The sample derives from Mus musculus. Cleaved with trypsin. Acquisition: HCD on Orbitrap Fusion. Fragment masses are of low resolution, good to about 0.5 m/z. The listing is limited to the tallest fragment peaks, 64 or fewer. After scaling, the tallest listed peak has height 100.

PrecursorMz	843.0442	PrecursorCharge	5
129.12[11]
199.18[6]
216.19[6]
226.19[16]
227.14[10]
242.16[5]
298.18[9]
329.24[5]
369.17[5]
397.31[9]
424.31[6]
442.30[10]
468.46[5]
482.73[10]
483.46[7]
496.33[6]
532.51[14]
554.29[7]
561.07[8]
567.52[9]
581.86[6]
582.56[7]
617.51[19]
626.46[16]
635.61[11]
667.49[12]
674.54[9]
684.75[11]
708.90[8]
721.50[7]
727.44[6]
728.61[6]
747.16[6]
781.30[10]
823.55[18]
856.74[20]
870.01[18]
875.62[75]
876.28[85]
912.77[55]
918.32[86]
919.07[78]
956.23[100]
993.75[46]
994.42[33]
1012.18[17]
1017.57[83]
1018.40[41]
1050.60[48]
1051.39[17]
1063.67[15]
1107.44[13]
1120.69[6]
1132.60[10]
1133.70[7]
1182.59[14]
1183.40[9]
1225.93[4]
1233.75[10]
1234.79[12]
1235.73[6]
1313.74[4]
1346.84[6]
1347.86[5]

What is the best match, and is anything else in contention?
ISKLPQPEAVVALLQGVQTDREGPTAGWHNGPHTPWAPR (prob. 99%)

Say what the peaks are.
b(3)+ at 329.24 | b(4)-H2O+ at 424.31 | b(4)+ at 442.30 | b(9)++ at 482.73 | b(10)++ at 532.51 | b(11)++ at 581.86 | b(12)++ at 617.51 | y(5)+ at 626.46 | y(11)++ at 635.61 | b(6)+ at 667.49 | y(19)+++ at 708.90 | y(6)+ at 727.44 | y(20)+++ at 747.16 | y(23)+++ at 856.74 | y(24)+++ or b(8)-H2O+ at 875.62 | y(25)+++ at 918.32 | y(26)+++ at 956.23 | y(27)+++ at 993.75 | y(28)+++ at 1017.57 | y(29)+++ at 1050.60 | b(10)+ at 1063.67 | y(10)+ at 1132.60 | y(10)+ 13C at 1133.70 | y(33)+++ at 1182.59 | b(12)+ at 1233.75 | y(22)++ at 1234.79 | b(13)+ at 1346.84 | b(13)+ 13C at 1347.86

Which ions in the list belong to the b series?
b3, b4, b6, b9, b10, b11, b12 and b13.

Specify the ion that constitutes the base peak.
For m/z 956.23, the assignment is y(26)+++: the last 26 residues (LQGVQTDREGPTAGWHNGPHTPWAPR), charge 3+.

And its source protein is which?
Protein scribble homolog (Scrib, Q80U72), residues 615 to 653.